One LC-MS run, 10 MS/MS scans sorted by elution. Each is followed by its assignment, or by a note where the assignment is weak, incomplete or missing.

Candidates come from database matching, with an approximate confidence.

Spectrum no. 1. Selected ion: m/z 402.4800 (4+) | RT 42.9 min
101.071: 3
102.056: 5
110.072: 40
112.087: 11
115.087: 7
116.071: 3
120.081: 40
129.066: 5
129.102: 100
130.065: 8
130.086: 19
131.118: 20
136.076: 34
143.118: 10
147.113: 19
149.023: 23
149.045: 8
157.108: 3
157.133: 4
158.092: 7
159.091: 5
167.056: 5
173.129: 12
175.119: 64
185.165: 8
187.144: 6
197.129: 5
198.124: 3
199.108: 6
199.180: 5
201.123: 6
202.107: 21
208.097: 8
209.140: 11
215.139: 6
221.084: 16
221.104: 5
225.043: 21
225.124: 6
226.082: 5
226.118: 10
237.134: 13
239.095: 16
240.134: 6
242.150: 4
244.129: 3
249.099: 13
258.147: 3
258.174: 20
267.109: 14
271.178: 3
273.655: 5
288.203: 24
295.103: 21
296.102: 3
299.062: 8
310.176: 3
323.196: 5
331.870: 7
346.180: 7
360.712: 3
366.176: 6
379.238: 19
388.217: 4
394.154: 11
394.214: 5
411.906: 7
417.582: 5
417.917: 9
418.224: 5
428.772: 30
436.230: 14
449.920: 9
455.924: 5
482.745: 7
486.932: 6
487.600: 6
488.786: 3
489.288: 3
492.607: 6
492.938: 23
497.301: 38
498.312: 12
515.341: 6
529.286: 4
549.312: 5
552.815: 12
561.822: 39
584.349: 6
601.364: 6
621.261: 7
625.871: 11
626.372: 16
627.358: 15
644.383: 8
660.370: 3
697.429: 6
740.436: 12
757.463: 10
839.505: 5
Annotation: 175.119 y1; 515.341 y4; 258.174 y4(2+); 644.383 y5; 757.463 y6; 379.238 y6(2+); 428.772 y7(2+); 497.301 y8(2+); 331.870 y8(3+); 561.822 y9(2+); 625.871 y10(2+); 417.582 y10(3+); 455.924 y11(3+); 242.150 b2; 157.108 y1-H2O; 158.092 y1-NH3; 498.312 y4-NH3; 626.372 y5-H2O; 627.358 y5-NH3; 740.436 y6-NH3; 839.505 y7-NH3; 488.786 y8-NH3(2+); 552.815 y9-H2O(2+); 225.124 b2-NH3; 366.176 int. EHV; 101.071 immonium Q; 102.056 immonium E; 110.072 immonium H; 112.087 immonium R-NH3; 489.288 y8-NH3(2+) M+1
Suggested sequence: LQN[Deamidated]KEHVIEALRR (high, 95%)

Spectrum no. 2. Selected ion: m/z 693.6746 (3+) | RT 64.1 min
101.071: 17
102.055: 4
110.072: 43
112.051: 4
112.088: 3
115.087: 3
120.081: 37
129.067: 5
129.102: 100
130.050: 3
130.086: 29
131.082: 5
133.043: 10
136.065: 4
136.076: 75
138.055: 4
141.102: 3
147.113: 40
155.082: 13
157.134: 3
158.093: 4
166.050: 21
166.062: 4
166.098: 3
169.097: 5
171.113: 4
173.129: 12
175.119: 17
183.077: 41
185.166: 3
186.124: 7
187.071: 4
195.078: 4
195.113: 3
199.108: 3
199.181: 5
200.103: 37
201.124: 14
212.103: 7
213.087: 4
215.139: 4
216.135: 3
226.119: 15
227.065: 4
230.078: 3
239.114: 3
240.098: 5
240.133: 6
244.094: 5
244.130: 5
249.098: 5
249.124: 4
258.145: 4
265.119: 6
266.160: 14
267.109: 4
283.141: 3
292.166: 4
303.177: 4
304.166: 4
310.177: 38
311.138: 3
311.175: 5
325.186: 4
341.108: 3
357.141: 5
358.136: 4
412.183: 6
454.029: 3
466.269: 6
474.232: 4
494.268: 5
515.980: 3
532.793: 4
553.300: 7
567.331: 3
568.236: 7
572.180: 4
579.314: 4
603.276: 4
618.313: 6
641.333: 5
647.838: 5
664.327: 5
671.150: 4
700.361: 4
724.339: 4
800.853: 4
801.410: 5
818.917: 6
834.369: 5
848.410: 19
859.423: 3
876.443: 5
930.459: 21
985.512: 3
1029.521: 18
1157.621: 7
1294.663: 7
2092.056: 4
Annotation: 147.113 y1; 310.177 y2; 466.269 y4; 553.300 y5; 700.361 y6; 801.410 y7; 930.459 y8; 1029.521 y9; 1157.621 y10; 579.314 y10(2+); 1294.663 y11; 647.838 y11(2+); 818.917 y14(2+); 876.443 y15(2+); 200.103 b2; 129.102 y1-H2O; 130.086 y1-NH3; 292.166 y2-H2O; 183.077 b2-NH3; 311.138 b3-NH3; 226.119 int. SGV-H2O; 230.078 int. N[Deamidated]N; 239.114 int. EH-CO; 244.094 int. QN[Deamidated]; 244.130 int. SGV; 249.098 int. EH-H2O; 249.124 int. TF; 266.160 int. HK; 267.109 int. EH; 358.136 int. QN[Deamidated]N; 101.071 immonium Q; 102.055 immonium E; 110.072 immonium H; 120.081 immonium F; 136.076 immonium Y
Suggested sequence: AQQN[Deamidated]NVEHKVETFSGVYK (high, 90%); AQQ[Deamidated]NNVEHKVETFSGVYK (very low, 5%)
Localization is not certain.

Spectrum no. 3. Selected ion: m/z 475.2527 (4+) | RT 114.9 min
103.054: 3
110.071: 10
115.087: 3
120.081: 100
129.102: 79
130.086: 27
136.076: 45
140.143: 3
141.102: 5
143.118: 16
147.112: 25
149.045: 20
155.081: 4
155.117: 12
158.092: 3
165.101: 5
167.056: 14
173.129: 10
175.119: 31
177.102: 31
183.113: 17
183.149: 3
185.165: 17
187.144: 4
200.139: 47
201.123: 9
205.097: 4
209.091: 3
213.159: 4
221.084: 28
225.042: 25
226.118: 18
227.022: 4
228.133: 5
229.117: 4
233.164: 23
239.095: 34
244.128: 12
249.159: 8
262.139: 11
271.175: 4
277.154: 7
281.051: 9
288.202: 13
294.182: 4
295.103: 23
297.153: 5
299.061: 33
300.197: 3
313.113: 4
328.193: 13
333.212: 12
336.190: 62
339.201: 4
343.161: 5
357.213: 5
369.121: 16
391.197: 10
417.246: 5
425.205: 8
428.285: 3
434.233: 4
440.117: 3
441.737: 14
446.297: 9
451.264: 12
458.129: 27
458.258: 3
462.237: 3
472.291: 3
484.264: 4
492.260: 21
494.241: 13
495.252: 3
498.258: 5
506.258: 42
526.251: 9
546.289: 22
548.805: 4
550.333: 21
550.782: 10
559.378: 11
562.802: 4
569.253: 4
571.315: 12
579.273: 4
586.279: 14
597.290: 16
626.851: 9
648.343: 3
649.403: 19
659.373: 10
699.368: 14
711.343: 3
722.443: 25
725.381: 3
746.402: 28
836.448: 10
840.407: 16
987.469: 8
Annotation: 147.112 y1; 262.139 y2; 425.205 y3; 526.251 y4; 597.290 y5; 725.381 y6; 840.407 y7; 987.469 y8; 494.241 y8(2+); 550.782 y9(2+); 244.128 b2; 357.213 b3; 586.279 b5; 699.368 b6; 458.258 b12(3+); 546.289 b14(3+); 129.102 y1-H2O; 130.086 y1-NH3; 579.273 y5-H2O; 648.343 y11-NH3(2+); 226.118 b2-H2O; 339.201 b3-H2O; 569.253 b5-NH3; 343.161 int. LNN[Deamidated]; 391.197 int. FDK; 120.081 immonium F; 136.076 immonium Y
Suggested sequence: DKLNN[Deamidated]LVLFDKATYDK (moderate, 65%); DKLN[Deamidated]NLVLFDKATYDK (very low, 30%)
Localization is not certain.

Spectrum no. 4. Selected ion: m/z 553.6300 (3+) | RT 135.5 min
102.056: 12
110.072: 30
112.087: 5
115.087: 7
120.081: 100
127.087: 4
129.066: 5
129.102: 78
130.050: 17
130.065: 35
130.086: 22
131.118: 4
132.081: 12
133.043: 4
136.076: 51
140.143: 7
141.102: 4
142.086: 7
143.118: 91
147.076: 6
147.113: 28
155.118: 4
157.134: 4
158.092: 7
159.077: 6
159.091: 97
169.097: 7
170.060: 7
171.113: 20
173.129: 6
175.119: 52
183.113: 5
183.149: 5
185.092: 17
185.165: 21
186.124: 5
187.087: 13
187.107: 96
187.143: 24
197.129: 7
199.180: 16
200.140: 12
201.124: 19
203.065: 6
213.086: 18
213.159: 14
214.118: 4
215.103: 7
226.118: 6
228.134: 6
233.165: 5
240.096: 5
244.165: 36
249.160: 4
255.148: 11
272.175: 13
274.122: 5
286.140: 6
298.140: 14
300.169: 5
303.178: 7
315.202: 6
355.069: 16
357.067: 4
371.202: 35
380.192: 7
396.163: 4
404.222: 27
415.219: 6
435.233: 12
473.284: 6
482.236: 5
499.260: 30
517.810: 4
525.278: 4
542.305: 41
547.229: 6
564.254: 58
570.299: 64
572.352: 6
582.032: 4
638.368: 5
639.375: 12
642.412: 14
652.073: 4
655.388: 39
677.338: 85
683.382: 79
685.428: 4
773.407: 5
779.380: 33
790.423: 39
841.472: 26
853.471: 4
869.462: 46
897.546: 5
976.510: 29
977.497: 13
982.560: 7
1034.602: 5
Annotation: 175.119 y1; 303.178 y3; 404.222 y4; 564.254 y5; 677.338 y6; 790.423 y7; 976.510 y8; 371.202 b3; 499.260 b4; 570.299 b5; 683.382 b6; 869.462 b7; 435.233 b7(2+); 158.092 y1-NH3; 547.229 y5-NH3; 120.081 b2-NH3(2+); 482.236 b4-NH3; 542.305 a5; 655.388 a6; 841.472 a7; 129.066 int. GA; 159.077 int. TG; 187.107 int. VN[Deamidated]-CO; 215.103 int. VN[Deamidated]; 272.175 int. IW-CO; 274.122 int. LC[Carbamidomethyl]; 300.169 int. IW; 112.087 immonium R-NH3; 133.043 immonium C(cam); 159.091 immonium W
Suggested sequence: RVN[Deamidated]QAIWLLC[Carbamidomethyl]TGAR (high, 95%)

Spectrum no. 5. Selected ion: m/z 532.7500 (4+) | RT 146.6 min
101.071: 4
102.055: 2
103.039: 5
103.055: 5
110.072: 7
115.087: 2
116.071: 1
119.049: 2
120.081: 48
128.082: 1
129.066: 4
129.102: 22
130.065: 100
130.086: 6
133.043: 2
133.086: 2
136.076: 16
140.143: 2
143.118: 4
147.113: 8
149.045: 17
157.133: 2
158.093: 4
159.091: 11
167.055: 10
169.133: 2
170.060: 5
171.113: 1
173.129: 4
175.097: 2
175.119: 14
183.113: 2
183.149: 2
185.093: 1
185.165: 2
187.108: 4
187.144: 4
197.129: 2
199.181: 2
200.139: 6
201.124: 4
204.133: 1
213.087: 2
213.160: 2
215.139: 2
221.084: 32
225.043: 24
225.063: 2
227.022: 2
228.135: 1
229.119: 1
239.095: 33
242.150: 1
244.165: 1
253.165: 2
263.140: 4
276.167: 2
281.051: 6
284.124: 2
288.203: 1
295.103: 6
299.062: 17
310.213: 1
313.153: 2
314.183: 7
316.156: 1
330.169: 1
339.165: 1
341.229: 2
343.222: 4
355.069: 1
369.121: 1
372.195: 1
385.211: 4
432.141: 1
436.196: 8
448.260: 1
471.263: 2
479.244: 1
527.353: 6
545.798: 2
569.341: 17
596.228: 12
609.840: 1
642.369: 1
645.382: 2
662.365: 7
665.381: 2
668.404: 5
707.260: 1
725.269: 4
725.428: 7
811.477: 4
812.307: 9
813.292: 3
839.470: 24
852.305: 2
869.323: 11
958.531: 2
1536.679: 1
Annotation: 175.119 y1; 276.167 y2; 436.196 y3; 596.228 y4; 725.269 y5; 812.307 y6; 869.323 y7; 341.229 b3; 569.341 b5; 668.404 b6; 725.428 b7; 839.470 b8; 158.093 y1-NH3; 707.260 y5-H2O; 852.305 y7-NH3; 157.133 a2; 811.477 a8; 102.055 immonium E; 120.081 immonium F; 133.043 immonium C(cam); 159.091 immonium W
Suggested sequence: ALRLDVGNFSWGSEC[Carbamidomethyl]C[Carbamidomethyl]TR (very high, 99%)

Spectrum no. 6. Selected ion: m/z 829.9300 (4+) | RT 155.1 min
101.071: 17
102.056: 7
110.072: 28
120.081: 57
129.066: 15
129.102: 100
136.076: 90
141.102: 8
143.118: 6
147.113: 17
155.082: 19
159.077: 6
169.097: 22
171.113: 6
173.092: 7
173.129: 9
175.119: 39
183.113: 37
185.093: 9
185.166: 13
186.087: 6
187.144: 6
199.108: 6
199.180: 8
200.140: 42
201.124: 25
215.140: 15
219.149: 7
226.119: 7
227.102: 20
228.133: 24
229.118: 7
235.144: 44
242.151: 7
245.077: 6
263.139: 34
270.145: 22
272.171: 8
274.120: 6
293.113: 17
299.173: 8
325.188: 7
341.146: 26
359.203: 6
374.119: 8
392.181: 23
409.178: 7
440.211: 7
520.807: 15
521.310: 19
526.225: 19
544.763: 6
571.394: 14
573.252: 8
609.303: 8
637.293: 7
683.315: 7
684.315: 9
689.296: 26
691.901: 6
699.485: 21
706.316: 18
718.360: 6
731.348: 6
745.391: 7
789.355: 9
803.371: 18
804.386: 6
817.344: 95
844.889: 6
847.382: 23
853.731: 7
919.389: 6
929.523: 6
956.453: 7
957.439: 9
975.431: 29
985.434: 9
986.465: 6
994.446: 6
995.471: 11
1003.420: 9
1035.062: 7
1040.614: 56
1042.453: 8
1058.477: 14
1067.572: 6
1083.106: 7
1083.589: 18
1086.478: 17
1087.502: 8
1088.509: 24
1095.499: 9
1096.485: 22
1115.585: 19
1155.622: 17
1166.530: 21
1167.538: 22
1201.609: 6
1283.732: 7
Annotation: 175.119 y1; 571.394 y5; 699.485 y6; 272.171 y7(3+); 1040.614 y9; 520.807 y9(2+); 1155.622 y10; 1283.732 y11; 691.901 y12(2+); 706.316 b5; 526.225 b4-NH3; 689.296 b5-NH3; 817.344 b6-NH3; 409.178 b6-NH3(2+); 985.434 b8-NH3; 1086.478 b9-NH3; 844.889 b15-NH3(2+); 101.071 a1; 228.133 int. GLG; 270.145 int. PAT; 325.188 int. PGLG; 102.056 immonium E; 120.081 immonium F; 136.076 immonium Y; 521.310 y9(2+) M+1
Suggested sequence: QREEYQPATPGLGMFVEVKDPEDKVILAR selected as M+1 (moderate, 65%); QREEYQ[Deamidated]PATPGLGMFVEVKDPEDKVILAR (very low, 20%)
The extra dalton could be deamidation or an isotope peak.

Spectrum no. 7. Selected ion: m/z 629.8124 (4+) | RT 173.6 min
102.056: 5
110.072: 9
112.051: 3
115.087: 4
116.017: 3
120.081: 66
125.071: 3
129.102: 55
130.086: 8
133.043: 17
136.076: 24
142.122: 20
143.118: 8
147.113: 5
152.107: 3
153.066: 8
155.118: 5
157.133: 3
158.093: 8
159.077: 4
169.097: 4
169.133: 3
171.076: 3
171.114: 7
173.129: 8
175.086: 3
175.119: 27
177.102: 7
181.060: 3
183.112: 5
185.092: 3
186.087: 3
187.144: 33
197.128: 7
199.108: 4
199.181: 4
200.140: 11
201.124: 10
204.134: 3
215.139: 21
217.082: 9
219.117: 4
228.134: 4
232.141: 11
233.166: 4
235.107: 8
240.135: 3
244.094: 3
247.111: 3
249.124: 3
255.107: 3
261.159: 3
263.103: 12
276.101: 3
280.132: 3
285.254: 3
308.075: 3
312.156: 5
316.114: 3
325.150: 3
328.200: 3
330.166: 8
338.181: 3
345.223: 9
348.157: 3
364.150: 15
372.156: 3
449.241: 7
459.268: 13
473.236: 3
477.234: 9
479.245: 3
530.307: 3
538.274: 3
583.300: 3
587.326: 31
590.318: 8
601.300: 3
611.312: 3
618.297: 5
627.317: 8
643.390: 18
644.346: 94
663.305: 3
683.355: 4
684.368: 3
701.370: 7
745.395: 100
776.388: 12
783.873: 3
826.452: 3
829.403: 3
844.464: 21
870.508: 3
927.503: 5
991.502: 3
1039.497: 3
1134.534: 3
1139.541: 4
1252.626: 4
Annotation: 175.119 y1; 232.141 y2; 345.223 y3; 459.268 y4; 530.307 y5; 587.326 y6; 644.346 y7; 745.395 y8; 844.464 y9; 991.502 y10; 215.139 b2; 330.166 b3; 477.234 b4; 590.318 b5; 1252.626 b11; 683.355 b12(2+); 158.093 y1-NH3; 328.200 y3-NH3; 627.317 y7-NH3; 826.452 y9-H2O; 927.503 y10-CH4SO; 197.128 b2-H2O; 312.156 b3-H2O; 618.297 b11-NH3(2+); 1134.534 b21-NH3(2+); 187.144 a2; 449.241 a4; 143.118 int. LG-CO; 159.077 int. TG; 171.114 int. LG; 173.129 int. VT-CO; 183.112 int. VT-H2O; 186.087 int. AN; 200.140 int. NL-CO; 201.124 int. VT; 217.082 int. TD; 219.117 int. M[Oxidation]V-CO; 228.134 int. NL; 233.166 int. FI-CO; 235.107 int. DF-CO; 247.111 int. M[Oxidation]V; 261.159 int. FI; 263.103 int. DF; 308.075 int. C[Carbamidomethyl]M[Oxidation]; 348.157 int. M[Oxidation]VT; 364.150 int. TDF; 120.081 immonium F; 133.043 immonium C(cam)
Suggested sequence: ITDFIKFDTGNLC[Carbamidomethyl]M[Oxidation]VTGGANLGR (very high, 99%)

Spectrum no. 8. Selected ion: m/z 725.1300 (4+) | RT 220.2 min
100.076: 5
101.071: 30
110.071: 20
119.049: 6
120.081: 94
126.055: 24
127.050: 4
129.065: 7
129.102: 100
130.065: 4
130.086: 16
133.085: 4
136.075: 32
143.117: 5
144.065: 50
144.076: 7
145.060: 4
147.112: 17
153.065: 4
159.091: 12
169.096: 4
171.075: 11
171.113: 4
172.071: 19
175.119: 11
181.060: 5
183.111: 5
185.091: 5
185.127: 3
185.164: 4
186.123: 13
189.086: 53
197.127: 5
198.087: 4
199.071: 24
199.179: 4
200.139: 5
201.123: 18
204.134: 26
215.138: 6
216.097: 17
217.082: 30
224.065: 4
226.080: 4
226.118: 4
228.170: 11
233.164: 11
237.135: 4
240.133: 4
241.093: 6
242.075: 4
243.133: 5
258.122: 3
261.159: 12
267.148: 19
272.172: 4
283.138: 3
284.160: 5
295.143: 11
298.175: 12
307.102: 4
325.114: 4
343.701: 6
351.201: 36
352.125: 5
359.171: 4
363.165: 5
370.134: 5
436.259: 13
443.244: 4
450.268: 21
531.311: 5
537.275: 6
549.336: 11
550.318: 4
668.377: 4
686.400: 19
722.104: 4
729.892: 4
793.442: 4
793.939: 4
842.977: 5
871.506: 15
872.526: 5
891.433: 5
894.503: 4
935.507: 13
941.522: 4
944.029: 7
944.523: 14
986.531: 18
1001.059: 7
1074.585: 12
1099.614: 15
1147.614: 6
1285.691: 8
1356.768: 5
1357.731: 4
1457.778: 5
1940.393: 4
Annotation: 147.112 y1; 204.134 y2; 351.201 y3; 450.268 y4; 549.336 y5; 686.400 y6; 343.701 y6(2+); 272.172 y7(3+); 871.506 y8; 436.259 y8(2+); 986.531 y9; 1099.614 y10; 550.318 y10(2+); 1285.691 y11; 1457.778 y13; 793.442 y14(2+); 842.977 y15(2+); 944.029 y17(2+); 1147.614 y20(2+); 217.082 b2; 129.102 y1-H2O; 130.086 y1-NH3; 186.123 y2-H2O; 935.507 y17-NH3(2+); 199.071 b2-H2O; 370.134 b4-H2O; 189.086 a2; 127.050 int. GS-H2O; 144.076 int. NG-CO; 145.060 int. GS; 172.071 int. NG; 183.111 int. TV-H2O; 197.127 int. IT-H2O; 198.087 int. TN-H2O; 201.123 int. TV; 215.138 int. IT; 216.097 int. TN; 228.170 int. VK; 233.164 int. FI-CO; 237.135 int. HV; 258.122 int. AW; 261.159 int. FI; 267.148 int. FF-CO; 295.143 int. FF; 359.171 int. TAW; 363.165 int. SQF; 101.071 immonium Q; 110.071 immonium H; 120.081 immonium F; 159.091 immonium W; 793.939 y14(2+) M+1
Suggested sequence: DTNGSQFFITTVKTAWLDGKHVVFGK selected as M+1 (moderate, 75%); DTN[Deamidated]GSQFFITTVKTAWLDGKHVVFGK (very low, 10%)
The extra dalton could be deamidation or an isotope peak.

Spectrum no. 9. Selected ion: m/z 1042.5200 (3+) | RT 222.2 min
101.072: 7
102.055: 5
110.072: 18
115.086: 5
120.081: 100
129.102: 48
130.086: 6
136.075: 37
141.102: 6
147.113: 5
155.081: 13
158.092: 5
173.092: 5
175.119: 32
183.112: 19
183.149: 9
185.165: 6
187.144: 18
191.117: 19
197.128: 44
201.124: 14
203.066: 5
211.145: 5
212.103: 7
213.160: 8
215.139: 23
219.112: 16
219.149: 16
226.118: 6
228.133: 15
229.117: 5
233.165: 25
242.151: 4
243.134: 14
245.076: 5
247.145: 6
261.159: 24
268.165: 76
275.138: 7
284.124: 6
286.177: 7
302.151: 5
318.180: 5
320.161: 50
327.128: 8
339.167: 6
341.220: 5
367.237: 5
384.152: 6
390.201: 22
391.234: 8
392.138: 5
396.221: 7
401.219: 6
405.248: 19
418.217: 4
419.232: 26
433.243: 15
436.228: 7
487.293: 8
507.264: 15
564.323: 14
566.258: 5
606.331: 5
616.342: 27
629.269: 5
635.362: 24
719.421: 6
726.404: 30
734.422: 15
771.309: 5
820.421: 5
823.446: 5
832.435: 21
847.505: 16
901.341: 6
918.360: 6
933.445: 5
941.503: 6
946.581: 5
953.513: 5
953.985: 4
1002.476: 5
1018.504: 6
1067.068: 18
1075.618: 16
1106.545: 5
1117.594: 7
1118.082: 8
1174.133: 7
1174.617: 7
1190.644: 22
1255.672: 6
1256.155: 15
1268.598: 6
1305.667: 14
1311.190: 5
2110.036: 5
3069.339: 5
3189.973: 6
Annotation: 147.113 y1; 564.323 y5; 635.362 y6; 318.180 y6(2+); 734.422 y7; 847.505 y8; 946.581 y9; 1075.618 y10; 1190.644 y11; 215.139 b2; 286.177 b3; 433.243 b4; 129.102 y1-H2O; 130.086 y1-NH3; 197.128 b2-H2O; 268.165 b3-H2O; 187.144 a2; 405.248 a4; 228.133 int. VAG; 302.151 int. TAF-H2O; 320.161 int. TAF; 327.128 int. PND; 341.220 int. LVAG; 384.152 int. PNDG; 390.201 int. FIE; 418.217 int. GFGR; 102.055 immonium E; 120.081 immonium F
Suggested sequence: ITAFVPNDGC[Carbamidomethyl]LNFIEENDEVLVAGFGRK selected as M+1 (low, 55%); ITAFVPNDGC[Carbamidomethyl]LNFIEEN[Deamidated]DEVLVAGFGRK (very low, 30%)
The extra dalton could be deamidation or an isotope peak.

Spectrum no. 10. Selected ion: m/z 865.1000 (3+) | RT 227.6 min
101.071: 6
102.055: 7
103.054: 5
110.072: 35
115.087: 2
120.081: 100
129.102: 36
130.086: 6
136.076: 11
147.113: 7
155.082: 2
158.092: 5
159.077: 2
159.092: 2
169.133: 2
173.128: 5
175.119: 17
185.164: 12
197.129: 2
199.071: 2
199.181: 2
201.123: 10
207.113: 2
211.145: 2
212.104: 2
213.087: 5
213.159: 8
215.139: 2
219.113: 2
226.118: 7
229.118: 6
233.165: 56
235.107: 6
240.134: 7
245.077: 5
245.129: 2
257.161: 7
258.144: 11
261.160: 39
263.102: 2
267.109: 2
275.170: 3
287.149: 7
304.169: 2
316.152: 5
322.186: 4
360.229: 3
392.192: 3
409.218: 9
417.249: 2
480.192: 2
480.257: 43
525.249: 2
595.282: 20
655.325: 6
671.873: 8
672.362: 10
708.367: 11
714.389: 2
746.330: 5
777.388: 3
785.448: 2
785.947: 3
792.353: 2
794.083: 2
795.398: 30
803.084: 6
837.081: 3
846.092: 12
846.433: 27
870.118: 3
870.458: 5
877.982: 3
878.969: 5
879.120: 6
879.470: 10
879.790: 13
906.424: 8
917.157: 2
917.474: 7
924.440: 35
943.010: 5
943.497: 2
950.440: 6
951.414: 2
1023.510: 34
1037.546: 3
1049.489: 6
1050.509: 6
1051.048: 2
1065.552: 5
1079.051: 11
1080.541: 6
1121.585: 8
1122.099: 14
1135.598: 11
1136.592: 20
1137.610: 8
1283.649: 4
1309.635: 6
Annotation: 175.119 y1; 322.186 y2; 409.218 y3; 480.257 y4; 595.282 y5; 708.367 y6; 795.398 y7; 924.440 y8; 1023.510 y9; 1136.592 y10; 1283.649 y11; 261.160 b2; 360.229 b3; 417.249 b4; 1309.635 b12; 655.325 b12(2+); 158.092 y1-NH3; 392.192 y3-NH3; 777.388 y7-H2O; 906.424 y8-H2O; 233.165 a2; 159.077 int. GT; 173.128 int. SL-CO; 185.164 int. LV-CO; 201.123 int. SL; 207.113 int. SF-CO; 213.159 int. LV; 229.118 int. VE; 235.107 int. SF; 245.077 int. ED; 263.102 int. DF; 316.152 int. VES; 102.055 immonium E; 120.081 immonium F
Suggested sequence: FLVGFTNKGTEDFIVESLDASFR selected as M+1 (moderate, 70%); FLVGFTN[Deamidated]KGTEDFIVESLDASFR (very low, 15%)
The extra dalton could be deamidation or an isotope peak.

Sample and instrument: The sample was obtained from Homo sapiens. Experimental condition: material: fibroblast cells; treatment: interleukin 1-beta; extract: nuclear protein fraction; method: data-dependent LC-MS/MS, Q Exactive, label-free. Digestion of the proteins employed trypsin. The fragmentation method was HCD.